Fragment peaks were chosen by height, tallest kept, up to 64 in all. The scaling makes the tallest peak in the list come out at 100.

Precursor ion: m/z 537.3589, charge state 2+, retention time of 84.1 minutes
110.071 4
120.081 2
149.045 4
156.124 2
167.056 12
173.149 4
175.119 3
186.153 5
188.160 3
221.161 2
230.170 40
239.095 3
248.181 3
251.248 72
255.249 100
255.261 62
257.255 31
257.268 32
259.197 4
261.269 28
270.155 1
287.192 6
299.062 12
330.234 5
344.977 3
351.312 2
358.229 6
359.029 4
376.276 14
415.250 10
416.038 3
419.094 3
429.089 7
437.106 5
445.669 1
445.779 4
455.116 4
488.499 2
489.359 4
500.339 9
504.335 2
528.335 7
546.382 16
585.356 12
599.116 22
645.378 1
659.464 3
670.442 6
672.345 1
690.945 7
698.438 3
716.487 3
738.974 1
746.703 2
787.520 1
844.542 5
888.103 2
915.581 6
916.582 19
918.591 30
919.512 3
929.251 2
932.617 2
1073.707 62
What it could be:
- [+229.1629]-GAGLGLK[+229.1629] | strong
Chemical formula: C43[13C]8H90N10[15N]2O12
Monoisotopic mass: 1072.7010 Da
Precursor error: +2.1 ppm
Explained intensity: 29%
Cleavages seen: 6 of 6
Organism: Cyprinodon variegatus
Order taken from the database: none
Marked peaks:
- 376.276: y1
- 489.359: y2
- 546.382: y3
- 659.464: y4
- 330.234: y4^2+
- 716.487: y5
- 787.520: y6
- 287.192: b1
- 358.229: b2
- 415.250: b3
- 528.335: b4
- 585.356: b5
- 698.438: b6
- 259.197: a1
- 500.339: a4
- 670.442: a6
- 1073.707: prec
- 230.170: intact tag

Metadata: Sample species: Cyprinodon variegatus. Experimental condition: run type: fraction series; material: liver; sex: male; TMT mix: 5 ethinyl estradiol 100 ng/L pools and 5 solvent control (DMSO) pools; time: 7 days exposure. Digest: trypsin. Spectra from LTQ Orbitrap Elite.